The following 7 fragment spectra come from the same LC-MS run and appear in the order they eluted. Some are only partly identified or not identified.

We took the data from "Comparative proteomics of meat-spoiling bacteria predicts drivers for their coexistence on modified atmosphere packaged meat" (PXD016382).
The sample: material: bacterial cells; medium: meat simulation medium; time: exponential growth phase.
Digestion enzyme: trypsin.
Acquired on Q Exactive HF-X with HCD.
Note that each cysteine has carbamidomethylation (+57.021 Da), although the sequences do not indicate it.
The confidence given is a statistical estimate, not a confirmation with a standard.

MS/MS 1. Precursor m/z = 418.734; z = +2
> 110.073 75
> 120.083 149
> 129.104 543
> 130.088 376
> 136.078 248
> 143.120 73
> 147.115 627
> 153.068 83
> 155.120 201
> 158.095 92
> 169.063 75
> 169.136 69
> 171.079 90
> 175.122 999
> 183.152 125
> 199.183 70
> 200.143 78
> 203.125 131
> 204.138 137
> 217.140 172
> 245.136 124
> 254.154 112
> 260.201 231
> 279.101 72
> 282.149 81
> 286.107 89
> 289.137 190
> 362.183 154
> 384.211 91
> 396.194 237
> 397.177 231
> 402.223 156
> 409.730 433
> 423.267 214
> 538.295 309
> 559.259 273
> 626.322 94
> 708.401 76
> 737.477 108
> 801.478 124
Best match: QGLDYIK (95%)
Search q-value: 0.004
Peak identities: 129.10 = y1-H2O+; 130.09 = y1-NH3+; 136.08 = imm(Y); 147.12 = y1+; 158.10 = a2+; 169.06 = b2-NH3+; 260.20 = y2+; 279.10 = DY internal; 282.15 = b3-NH3+; 396.19 = b4-H2O+; 397.18 = b4-NH3+; 409.73 = precursor-H2O++; 423.27 = y3+; 538.30 = y4+; 559.26 = b5-H2O+; 708.40 = y6+

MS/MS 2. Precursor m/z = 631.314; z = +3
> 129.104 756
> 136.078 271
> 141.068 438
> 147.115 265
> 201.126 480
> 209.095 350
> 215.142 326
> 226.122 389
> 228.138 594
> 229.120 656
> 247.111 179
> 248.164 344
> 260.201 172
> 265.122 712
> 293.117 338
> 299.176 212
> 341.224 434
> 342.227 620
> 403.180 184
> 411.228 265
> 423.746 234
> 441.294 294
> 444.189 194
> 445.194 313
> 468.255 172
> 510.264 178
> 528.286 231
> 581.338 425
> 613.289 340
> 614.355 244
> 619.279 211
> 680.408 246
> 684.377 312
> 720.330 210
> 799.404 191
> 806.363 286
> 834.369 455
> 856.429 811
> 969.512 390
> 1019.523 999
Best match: no peptide assigned

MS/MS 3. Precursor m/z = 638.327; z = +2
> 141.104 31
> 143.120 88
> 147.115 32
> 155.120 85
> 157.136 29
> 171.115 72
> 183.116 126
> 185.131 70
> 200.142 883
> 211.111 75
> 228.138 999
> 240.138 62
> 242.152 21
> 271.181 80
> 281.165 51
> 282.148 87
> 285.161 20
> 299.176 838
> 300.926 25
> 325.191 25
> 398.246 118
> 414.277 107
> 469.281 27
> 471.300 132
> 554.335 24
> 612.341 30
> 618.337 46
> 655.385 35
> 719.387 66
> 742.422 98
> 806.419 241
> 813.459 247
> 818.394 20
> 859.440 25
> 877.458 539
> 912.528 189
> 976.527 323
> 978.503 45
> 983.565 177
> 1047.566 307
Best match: IAICEQVEDAK (30%); something unlisted (70%)
Peak identities: 147.12 = y1+; 157.14 = a2+; 185.13 = b2+; 818.39 = y7+

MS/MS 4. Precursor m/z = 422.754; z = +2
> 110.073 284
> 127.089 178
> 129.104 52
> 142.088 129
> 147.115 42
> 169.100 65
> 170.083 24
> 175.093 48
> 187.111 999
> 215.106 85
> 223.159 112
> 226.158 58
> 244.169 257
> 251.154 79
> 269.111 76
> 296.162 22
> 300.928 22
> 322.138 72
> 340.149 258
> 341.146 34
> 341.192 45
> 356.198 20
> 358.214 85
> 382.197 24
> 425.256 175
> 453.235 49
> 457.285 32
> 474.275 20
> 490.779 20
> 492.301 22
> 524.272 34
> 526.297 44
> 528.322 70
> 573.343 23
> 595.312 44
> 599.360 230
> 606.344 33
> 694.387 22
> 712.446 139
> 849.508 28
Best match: SALVEGLR (45%); MAIQRPK at M+1 (20%); something unlisted (35%)
Peak identities (top candidate): 244.17 = a3+; 474.28 = y4+; 573.34 = y5+

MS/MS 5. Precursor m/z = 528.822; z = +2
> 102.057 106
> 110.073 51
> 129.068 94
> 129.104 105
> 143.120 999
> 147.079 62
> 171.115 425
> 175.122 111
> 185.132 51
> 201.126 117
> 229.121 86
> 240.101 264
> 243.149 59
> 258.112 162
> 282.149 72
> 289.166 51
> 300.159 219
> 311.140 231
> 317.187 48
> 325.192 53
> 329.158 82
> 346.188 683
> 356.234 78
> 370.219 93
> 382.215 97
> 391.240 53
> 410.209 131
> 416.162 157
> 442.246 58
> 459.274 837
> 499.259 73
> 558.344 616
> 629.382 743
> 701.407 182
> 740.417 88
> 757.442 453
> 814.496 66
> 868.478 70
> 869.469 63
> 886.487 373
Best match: NKLPVNPFK (30%); something unlisted (70%)
Peak identities: 129.10 = y1-H2O+; 243.15 = b2+; 325.19 = b6-NH3++; 356.23 = b3+; 391.24 = y3+; 701.41 = y6+; 814.50 = y7+
Likely co-fragmented peptide: GIEQAVIGNR [z=2] - 171.12 = b2+; 175.12 = y1+; 289.17 = y2+; 300.16 = b3+; 346.19 = y3+; 459.27 = y4+; 499.26 = b5+; 558.34 = y5+; 629.38 = y6+; 757.44 = y7+; 886.49 = y8+

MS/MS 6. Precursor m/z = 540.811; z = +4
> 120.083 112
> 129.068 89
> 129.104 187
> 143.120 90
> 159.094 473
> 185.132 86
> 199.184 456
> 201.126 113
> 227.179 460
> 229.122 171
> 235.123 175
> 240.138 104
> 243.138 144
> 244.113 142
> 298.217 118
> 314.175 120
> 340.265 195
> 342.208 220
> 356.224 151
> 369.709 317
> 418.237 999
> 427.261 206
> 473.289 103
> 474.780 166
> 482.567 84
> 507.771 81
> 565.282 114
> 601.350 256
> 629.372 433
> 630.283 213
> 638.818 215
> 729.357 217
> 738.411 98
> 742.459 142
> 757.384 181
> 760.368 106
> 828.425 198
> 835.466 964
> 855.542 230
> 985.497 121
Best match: not identified

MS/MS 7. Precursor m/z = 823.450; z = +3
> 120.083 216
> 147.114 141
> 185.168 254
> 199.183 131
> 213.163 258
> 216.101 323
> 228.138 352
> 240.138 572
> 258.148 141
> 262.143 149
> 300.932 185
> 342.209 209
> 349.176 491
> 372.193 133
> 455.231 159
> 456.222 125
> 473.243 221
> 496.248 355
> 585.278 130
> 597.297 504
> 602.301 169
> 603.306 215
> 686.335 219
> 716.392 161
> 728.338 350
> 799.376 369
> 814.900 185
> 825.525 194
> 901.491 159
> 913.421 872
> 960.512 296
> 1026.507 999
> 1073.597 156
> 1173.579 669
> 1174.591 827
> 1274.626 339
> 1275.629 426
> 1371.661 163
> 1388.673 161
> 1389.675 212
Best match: not identified